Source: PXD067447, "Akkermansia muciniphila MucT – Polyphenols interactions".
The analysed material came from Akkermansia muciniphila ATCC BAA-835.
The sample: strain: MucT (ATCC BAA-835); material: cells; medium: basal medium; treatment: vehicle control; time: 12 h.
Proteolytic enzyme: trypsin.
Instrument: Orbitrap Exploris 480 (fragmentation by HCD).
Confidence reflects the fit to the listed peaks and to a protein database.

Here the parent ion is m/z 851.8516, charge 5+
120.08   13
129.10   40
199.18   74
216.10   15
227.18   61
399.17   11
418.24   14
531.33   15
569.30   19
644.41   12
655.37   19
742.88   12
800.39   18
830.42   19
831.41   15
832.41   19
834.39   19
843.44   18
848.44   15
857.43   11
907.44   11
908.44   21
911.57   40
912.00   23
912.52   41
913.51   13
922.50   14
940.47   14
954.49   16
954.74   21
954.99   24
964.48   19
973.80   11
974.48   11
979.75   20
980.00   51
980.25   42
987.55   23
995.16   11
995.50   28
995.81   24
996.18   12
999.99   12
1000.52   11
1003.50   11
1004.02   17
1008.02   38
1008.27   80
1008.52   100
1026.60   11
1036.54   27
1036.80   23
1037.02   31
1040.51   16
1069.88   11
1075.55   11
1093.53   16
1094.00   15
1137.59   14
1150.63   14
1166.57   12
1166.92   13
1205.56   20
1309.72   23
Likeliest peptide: ILLTGQATHADTIQAVNDAHIDNYLEKPWDPAVLLATAR
Conf.: low, 60%
Observed mass: 4254.222 Da
Ions assigned: 199.18 a_2+, 227.18 b_2+, 399.17 int(PWD), 418.24 y_4+, 531.33 y_5+, 644.41 y_6+, 655.37 y_12++, 848.44 precursor-NH3^5, 911.57 y_9+, 913.51 y_16-NH3++, 1026.60 y_10+, 1036.54 y_18++, 1309.72 y_12+